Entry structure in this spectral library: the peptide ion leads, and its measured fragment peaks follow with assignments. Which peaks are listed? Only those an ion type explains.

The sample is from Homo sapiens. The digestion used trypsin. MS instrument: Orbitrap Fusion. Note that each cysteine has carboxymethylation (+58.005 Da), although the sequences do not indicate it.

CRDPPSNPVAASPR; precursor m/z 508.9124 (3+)
BEGIN PEAKS
m/z:175.12 rel:53 label:y1
m/z:272.17 rel:20 label:y2
m/z:433.15 rel:17 label:b3
m/z:501.28 rel:100 label:y5
m/z:530.20 rel:19 label:b4
m/z:600.35 rel:24 label:y6
m/z:697.39 rel:31 label:y7
m/z:828.34 rel:57 label:b7
END PEAKS
ID confidence: 99%

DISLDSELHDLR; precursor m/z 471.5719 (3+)
BEGIN PEAKS
m/z:110.07 rel:8 label:imm H
m/z:175.12 rel:20 label:y1
m/z:201.12 rel:100 label:a2
m/z:229.12 rel:9 label:b2
m/z:288.20 rel:31 label:y2
m/z:403.23 rel:6 label:y3
m/z:492.75 rel:5 label:y8(2+)
m/z:540.29 rel:16 label:y4
m/z:653.37 rel:10 label:y5
m/z:782.42 rel:8 label:y6
m/z:869.45 rel:11 label:y7
m/z:984.49 rel:26 label:y8
END PEAKS
ID confidence: 99%

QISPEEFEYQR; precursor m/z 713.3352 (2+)
BEGIN PEAKS
m/z:120.08 rel:24 label:imm F
m/z:136.08 rel:35 label:imm Y
m/z:157.10 rel:42 label:int SP-CO
m/z:175.12 rel:39 label:y1
m/z:185.09 rel:32 label:int SP
m/z:199.11 rel:26 label:int PE-CO
m/z:214.16 rel:54 label:a2
m/z:227.10 rel:32 label:int PE
m/z:242.15 rel:31 label:b2
m/z:311.17 rel:25 label:b3-H2O
m/z:312.16 rel:22 label:b3-NH3
m/z:329.19 rel:26 label:b3
m/z:549.25 rel:39 label:y8(2+)
m/z:595.29 rel:19 label:y4
m/z:704.34 rel:60 label:p-H2O(2+)
m/z:704.83 rel:63 label:p-NH3(2+)
m/z:742.36 rel:45 label:y5
m/z:871.41 rel:34 label:y6
m/z:1000.44 rel:25 label:y7
m/z:1097.50 rel:100 label:y8
m/z:1184.53 rel:99 label:y9
END PEAKS
ID confidence: 99%